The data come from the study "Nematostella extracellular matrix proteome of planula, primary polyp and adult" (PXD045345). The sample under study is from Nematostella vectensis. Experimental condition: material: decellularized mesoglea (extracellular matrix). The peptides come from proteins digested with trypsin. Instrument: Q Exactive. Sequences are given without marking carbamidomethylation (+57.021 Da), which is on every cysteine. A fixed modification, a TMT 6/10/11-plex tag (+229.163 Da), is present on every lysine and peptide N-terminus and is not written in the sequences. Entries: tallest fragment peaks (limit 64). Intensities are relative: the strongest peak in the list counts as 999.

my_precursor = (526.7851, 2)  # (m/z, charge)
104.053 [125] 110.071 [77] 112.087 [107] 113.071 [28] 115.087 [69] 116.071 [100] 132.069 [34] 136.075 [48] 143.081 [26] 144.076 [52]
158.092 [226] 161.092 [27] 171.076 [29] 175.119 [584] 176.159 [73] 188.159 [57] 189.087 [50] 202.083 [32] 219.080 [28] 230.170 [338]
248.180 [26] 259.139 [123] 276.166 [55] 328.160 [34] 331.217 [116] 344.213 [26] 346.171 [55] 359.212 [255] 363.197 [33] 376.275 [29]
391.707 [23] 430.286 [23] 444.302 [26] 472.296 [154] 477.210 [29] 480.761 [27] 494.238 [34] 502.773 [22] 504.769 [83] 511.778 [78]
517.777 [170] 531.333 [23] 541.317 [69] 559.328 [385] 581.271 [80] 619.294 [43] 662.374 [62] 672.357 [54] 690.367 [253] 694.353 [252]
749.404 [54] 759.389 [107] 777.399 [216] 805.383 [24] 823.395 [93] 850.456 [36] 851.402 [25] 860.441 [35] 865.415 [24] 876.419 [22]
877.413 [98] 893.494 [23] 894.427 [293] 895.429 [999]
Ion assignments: 104.053 = immonium M | 112.087 = immonium R-NH3 | 158.092 = y(1)-NH3 | 161.092 = internal-ST-CO | 171.076 = internal-ST-H2O | 175.119 = y(1) | 189.087 = internal-ST | 219.080 = internal-SM | 230.170 = whole tag | 259.139 = y(2)-NH3 | 276.166 = y(2) | 331.217 = a(1) | 346.171 = y(3)-NH3 | 359.212 = b(1) | 363.197 = y(3) | 444.302 = a(2) | 472.296 = b(2) | 477.210 = y(4)-NH3 | 494.238 = y(4) | 517.777 = parent-H2O++ | 531.333 = a(3) | 541.317 = b(3)-H2O | 559.328 = b(3) | 581.271 = y(5) | 662.374 = a(4) | 672.357 = b(4)-H2O | 690.367 = b(4) | 694.353 = y(6) | 749.404 = a(5) | 759.389 = b(5)-H2O | 777.399 = b(5) | 860.441 = b(6)-H2O
Candidate: ELSMSTR (0.99)
Precursor error: +2.1 ppm
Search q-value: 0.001
Protein match: Zinc finger protein 330 homolog (NEMVEDRAFT_v1g42858, A7T2Q2)
Protein positions: 226-232
Measured neutral mass: 1051.556 Da